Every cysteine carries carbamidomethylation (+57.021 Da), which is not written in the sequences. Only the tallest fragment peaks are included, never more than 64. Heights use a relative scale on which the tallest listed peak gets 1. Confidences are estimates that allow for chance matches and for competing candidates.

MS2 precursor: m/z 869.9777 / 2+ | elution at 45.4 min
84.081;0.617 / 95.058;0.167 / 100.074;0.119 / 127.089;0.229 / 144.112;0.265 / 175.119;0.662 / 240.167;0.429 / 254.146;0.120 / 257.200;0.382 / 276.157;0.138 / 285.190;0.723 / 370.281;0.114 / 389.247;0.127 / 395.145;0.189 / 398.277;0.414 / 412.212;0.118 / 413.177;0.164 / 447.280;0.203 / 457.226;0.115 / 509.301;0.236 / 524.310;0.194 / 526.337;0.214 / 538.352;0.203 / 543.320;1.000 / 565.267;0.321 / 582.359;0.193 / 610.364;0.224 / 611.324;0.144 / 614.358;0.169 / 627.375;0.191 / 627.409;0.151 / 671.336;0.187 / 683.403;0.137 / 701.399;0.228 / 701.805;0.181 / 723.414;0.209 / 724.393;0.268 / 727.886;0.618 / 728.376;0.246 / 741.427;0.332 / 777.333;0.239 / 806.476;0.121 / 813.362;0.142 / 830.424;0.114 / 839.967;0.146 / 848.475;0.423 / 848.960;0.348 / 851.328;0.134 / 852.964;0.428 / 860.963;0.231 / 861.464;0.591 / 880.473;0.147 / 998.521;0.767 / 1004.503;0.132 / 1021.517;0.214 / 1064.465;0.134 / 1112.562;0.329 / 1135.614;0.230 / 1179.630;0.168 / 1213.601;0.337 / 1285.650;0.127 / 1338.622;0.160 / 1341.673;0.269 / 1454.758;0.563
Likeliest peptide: K[Carbamyl]IIGATNPAESAPGTIR
Assignment confidence: strong, 85%
Molecular formula: C74H127N23O25; Calculated mass: 1737.9373 Da; Matched intensity: 57%; Bonds covered: 11 of 16; From protein: Nucleoside diphosphate kinase (L484_001634, W9SL33); Protein positions: 86-102; Order not fixed by the main ion series: K1-I2, G4-A5, P8-A9, P13-G14, T15-I16
Matched peaks:
543.320: y5
998.521: y10
285.190: b2
175.119: y1
727.886: y15(2+)
861.464: prec-NH3(2+)
1454.758: y15
398.277: b3
257.200: a2
1213.601: y12
741.427: b7
1112.562: y11
1341.673: y14
724.393: b7-NH3
144.112: a1
509.301: b5-NH3
860.963: prec-H2O(2+)
701.399: y7
610.364: b6-NH3
1021.517: b10-NH3
526.337: b5
723.414: b7-H2O
627.375: b6
671.336: y14(2+)
614.358: y6
389.247: y3
370.281: a3
830.424: y8

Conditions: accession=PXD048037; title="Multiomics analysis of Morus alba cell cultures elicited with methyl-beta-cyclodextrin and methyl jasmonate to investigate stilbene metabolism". The material is from Morus alba. Experimental condition: material: suspension culture cells; extract: total protein, phenol extraction, tryptic digest. Digestion: trypsin. Instrument used: 6550 iFunnel Q-TOF LC/MS. Fragmentation used: CID.